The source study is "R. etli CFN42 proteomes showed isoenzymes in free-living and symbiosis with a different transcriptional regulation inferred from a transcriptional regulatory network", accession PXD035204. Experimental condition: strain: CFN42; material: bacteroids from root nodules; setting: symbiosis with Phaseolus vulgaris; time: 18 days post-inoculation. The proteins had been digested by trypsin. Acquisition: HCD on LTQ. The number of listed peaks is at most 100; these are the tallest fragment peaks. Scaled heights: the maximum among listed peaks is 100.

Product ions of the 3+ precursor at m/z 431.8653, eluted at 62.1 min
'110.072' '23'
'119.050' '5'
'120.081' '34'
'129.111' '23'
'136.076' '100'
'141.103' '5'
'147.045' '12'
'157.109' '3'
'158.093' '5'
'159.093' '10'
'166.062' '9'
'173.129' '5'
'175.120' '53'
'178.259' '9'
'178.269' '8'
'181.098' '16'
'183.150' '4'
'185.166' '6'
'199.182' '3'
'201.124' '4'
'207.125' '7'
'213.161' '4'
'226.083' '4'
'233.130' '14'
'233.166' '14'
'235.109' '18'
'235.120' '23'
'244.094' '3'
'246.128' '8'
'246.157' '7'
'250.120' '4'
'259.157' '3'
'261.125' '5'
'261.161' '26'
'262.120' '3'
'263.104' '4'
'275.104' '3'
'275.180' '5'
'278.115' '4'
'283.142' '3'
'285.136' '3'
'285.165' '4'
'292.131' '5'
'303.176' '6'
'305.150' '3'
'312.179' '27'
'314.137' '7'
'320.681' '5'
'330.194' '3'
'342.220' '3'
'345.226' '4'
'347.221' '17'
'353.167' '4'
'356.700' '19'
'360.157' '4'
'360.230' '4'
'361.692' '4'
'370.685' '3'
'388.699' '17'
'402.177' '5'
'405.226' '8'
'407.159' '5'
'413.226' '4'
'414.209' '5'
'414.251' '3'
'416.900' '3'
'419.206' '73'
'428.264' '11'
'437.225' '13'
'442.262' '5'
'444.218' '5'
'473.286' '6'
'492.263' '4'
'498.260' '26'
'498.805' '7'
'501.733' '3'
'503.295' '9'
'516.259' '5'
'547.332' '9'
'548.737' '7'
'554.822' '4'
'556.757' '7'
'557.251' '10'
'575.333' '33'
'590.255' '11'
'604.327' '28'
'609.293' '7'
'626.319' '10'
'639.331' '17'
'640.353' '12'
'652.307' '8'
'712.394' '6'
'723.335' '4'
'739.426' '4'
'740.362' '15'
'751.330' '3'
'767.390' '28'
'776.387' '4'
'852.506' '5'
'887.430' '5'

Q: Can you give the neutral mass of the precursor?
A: 1292.574 Da. Working: subtract the proton mass 1.00728 from the m/z, then multiply by 3.

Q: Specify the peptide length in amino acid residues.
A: Residues: 9.

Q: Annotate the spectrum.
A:
110.072	imm H
120.081	imm F
136.076	imm Y
157.109	y1-H2O
158.093	y1-NH3
159.093	imm W
175.120	y1
275.104	b2-NH3
292.131	b2
305.150	y4-NH3 2+
312.179	y2
370.685	y5 2+
407.159	b3
444.218	y6 2+
498.260	y3
501.733	y7 2+
556.757	y8-H2O 2+
557.251	y8-NH3 2+
609.293	y4-NH3
626.319	y4
723.335	y5-NH3
740.362	y5
887.430	y6

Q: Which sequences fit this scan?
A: YQDFNQWHR
Assignment confidence: 99%
Apparently also in the isolation window: RFDPHFM[Oxidation]AVR (3+, m/z 431.22): y3 345.226, b3 419.206, y4 492.263, b4 516.259, y5 639.331, y6 776.387